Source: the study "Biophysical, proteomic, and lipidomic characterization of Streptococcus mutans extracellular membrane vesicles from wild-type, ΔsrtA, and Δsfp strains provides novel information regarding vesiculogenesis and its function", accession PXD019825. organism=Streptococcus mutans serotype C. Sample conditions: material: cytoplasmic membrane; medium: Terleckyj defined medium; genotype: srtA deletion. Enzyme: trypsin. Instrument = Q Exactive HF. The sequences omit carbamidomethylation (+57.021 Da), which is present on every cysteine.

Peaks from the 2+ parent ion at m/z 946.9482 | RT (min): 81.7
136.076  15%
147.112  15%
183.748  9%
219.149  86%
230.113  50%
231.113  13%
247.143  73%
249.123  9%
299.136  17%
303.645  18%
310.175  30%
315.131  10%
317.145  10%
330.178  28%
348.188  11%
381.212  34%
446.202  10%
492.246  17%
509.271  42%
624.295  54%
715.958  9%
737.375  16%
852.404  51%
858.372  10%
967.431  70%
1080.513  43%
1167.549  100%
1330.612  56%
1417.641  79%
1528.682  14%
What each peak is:
| m/z | ion |
|---|---|
| 136.076 | imm Y |
| 147.112 | y1 |
| 219.149 | a2 |
| 230.113 | TQ internal |
| 231.113 | FT-H2O internal |
| 247.143 | b2 |
| 249.123 | FT internal |
| 299.136 | TQS-H2O internal |
| 310.175 | y2 |
| 315.131 | DQA internal |
| 317.145 | TQS internal |
| 330.178 | b3-H2O |
| 348.188 | b3 |
| 381.212 | y3 |
| 492.246 | y4-NH3 |
| 509.271 | y4 |
| 624.295 | y5 |
| 737.375 | y6 |
| 852.404 | y7 |
| 967.431 | y8 |
| 1080.513 | y9 |
| 1167.549 | y10 |
| 1330.612 | y11 |
| 1417.641 | y12 |
| 1528.682 | y13-NH3 |
Peptide: VFTQSYSLDDIDQAYK [99%]
Elemental formula: C85H125N19O30
Calculated monoisotopic mass: 1891.8840 Da
Matched intensity: 94%
Taxon: Streptococcus mutans
Observed mass: 1891.882 Da
Residues the ladder does not order: V1-F2